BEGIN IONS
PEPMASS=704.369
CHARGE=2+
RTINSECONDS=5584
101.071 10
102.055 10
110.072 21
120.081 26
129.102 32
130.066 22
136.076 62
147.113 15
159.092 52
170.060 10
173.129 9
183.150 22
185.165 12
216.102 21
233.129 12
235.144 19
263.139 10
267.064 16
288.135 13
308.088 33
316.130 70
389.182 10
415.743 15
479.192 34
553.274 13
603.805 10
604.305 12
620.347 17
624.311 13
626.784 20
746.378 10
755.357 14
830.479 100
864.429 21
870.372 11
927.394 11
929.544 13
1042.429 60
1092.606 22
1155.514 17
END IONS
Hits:
1. WEYVPLGPFTAK	very likely
Explained intensity: 55%
Backbone bonds with an ion: 5 of 11
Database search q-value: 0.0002
Neutral mass: 1406.723 Da
Order not shown by the fragments: W1-E2, P5-L6, G7-A11
Marked peaks: imm(E) 102.06, imm(F) 120.08, y1-18 129.10, imm(Y) 136.08, y1 147.11, imm(W) 159.09, internal YV-28 235.14, internal YV 263.14, a2 288.14, b2 316.13, y8^2 415.74, b3 479.19, y6 620.35, y8 830.48, y9 929.54, y10 1092.61

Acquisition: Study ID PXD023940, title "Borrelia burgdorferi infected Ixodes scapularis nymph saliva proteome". Proteins were digested with trypsin. Mass spectrometer: Q Exactive.